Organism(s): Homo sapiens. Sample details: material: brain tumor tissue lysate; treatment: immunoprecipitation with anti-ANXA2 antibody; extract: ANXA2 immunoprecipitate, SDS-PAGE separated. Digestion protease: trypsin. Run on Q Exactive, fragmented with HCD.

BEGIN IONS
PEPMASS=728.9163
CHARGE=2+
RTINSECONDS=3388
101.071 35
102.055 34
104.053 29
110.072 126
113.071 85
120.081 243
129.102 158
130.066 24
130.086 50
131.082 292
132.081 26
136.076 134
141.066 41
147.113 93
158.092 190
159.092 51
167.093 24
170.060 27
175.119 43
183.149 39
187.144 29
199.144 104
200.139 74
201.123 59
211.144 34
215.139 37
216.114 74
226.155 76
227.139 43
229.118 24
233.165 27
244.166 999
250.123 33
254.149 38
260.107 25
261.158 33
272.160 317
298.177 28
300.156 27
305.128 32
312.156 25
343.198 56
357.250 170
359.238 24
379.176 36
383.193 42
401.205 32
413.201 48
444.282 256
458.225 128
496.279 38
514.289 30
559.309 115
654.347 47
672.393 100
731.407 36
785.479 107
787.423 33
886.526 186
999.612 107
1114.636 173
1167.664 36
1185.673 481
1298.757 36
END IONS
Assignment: [Carbamidomethyl]-TLADLTLLDSPIK (55%); [Carbamidomethyl]-TLADLTLLDSIPK (25%); anything else (20%)
Two adjacent residues could be the other way round.
Measured neutral mass: 1455.818 Da
Peaks accounted for under the best match: a2 244.166; y11 1185.673; b2 272.160; a1 131.082; y4 444.282; y8 886.526; y10 1114.636; y3 357.250; y1-H2O 129.102; b4 458.225; y5 559.309; y7 785.479; y9 999.612; y6 672.393; y1 147.113; internal DL-CO 201.123; b3 343.198; y1-NH3 130.086; internal LDSP 413.201; b6-H2O 654.347; internal PI-CO 183.149; b2-H2O 254.149; internal LT 215.139; y11-H2O 1167.664; y12 1298.757; internal PI 211.144; internal ADLT 401.205; internal LT-CO 187.144; internal SPI 298.177; internal LAD 300.156; internal DL 229.118